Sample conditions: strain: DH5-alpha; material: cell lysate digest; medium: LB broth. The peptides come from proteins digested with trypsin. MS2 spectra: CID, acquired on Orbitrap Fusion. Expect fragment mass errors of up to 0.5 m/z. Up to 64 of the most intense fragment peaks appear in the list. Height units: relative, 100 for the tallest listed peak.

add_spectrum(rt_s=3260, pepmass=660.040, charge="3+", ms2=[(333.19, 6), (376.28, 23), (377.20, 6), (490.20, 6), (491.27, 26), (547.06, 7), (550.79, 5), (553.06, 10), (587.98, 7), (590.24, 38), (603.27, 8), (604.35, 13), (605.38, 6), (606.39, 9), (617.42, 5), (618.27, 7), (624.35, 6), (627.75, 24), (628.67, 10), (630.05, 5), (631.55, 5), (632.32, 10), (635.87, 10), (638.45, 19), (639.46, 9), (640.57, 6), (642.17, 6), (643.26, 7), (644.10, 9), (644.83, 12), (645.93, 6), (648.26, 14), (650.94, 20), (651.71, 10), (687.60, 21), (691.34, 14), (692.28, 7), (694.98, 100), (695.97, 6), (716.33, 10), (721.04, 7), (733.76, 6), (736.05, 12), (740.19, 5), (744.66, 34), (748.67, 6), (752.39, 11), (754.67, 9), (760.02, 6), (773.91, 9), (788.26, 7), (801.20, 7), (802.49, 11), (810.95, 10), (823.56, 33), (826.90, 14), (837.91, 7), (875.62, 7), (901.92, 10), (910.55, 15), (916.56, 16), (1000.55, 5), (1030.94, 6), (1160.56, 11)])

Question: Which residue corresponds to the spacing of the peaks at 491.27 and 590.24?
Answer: The observed gap, 98.97, agrees with the residue mass of valine (V), 99.07.

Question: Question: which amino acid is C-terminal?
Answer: Lysine [K].

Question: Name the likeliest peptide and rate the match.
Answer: [TMT6plex]-QFVSPGQMGNIVDK[TMT6plex] (confidence 99%)

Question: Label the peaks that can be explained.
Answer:
- 376.28: y1
- 377.20: y1 isotope
- 491.27: y2
- 553.06: b8 2+
- 590.24: y3
- 604.35: b3
- 605.38: b3 isotope
- 638.45: b10 2+
- 644.83: y10 2+
- 691.34: b4
- 692.28: b4 isotope
- 694.98: b11 2+
- 744.66: b12 2+
- 810.95: y13 2+

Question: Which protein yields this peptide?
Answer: 2-dehydro-3-deoxyphosphooctonate aldolase (kdsA, Q8XDE7), residues 141 to 154.